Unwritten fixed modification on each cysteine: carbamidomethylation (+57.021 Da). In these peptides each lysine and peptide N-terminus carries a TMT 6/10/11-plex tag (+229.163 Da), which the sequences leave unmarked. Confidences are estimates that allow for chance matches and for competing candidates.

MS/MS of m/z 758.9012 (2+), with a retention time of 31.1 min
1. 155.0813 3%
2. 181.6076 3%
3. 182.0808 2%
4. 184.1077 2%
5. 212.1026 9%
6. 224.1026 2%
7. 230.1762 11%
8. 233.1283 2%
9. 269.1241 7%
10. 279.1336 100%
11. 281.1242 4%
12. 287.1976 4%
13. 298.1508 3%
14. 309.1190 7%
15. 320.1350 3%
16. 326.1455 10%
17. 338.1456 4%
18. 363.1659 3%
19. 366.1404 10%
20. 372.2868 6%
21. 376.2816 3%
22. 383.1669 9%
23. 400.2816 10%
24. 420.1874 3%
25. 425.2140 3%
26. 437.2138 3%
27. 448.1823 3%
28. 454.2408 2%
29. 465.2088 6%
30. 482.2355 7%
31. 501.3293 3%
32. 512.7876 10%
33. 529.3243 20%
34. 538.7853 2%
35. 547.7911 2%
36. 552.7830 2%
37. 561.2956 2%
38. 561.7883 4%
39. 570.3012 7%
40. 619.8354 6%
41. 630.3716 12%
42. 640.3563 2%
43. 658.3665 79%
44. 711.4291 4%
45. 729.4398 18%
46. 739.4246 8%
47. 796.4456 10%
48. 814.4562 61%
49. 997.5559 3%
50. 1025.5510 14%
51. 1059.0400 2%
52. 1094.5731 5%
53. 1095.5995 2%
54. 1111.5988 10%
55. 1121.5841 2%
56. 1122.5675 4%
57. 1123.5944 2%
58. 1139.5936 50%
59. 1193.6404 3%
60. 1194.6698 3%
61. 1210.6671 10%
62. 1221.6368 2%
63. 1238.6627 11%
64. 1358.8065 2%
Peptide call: GIEEVGPNNVPY
How sure: 99%
Mods: only the fixed ones
Precursor mass error: +7.0 ppm
Intensity explained: 74%
Bonds covered: 8 of 11
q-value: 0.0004
Protein's organism: Escherichia coli
Observed mass: 1515.788 Da
Specificity: one end was not made by the enzyme
Peaks accounted for: internal GP (155.0813), y1 (182.0808), internal PN-CO (184.1077), internal PN (212.1026), internal GPN (269.1241), y2 (279.1336), internal PNN (326.1455), a2 (372.2868), internal GPNN (383.1669), b2 (400.2816), internal PNNV (425.2140), a3 (501.3293), b3 (529.3243), a4 (630.3716), b4-H2O (640.3563), b4 (658.3665), b5-H2O (739.4246), b6-H2O (796.4456), b6 (814.4562), a8 (997.5559), b8 (1025.5510), a9 (1111.5988), b9-H2O (1121.5841), b9-NH3 (1122.5675), b9 (1139.5936), a10 (1210.6671), b10-NH3 (1221.6368), b10 (1238.6627)

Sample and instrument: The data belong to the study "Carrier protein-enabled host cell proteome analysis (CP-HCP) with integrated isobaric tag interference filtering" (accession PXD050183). Sample origin: Escherichia coli. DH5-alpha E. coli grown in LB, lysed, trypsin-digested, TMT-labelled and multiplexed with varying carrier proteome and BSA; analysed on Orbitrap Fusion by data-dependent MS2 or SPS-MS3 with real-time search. Recorded for this sample: strain: DH5-alpha; material: cell lysate digest; medium: LB broth. Protease: trypsin. Spectra from Orbitrap Fusion, fragmentation method HCD.